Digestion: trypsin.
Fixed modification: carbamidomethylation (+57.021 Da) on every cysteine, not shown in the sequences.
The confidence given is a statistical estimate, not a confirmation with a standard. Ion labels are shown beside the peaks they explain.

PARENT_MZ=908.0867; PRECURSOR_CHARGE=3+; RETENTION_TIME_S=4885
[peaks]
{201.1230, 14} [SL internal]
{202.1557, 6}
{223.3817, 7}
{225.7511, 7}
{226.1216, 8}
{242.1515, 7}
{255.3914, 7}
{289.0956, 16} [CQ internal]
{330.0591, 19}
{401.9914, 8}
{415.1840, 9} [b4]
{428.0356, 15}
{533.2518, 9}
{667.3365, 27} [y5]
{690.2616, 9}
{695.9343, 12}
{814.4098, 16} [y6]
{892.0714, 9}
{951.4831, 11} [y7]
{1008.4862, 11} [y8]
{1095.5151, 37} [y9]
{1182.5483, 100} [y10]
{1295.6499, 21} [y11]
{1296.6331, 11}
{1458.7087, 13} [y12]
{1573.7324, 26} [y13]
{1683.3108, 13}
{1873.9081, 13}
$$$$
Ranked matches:
#1 ALDDFCQSLVDYLSSGHFSIYER 90%
Formula: C121H176N30O40S
Monoisotopic mass: 2721.2381 Da
Mass error: +0.1 ppm
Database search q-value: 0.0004
Precursor neutral mass: 2721.238 Da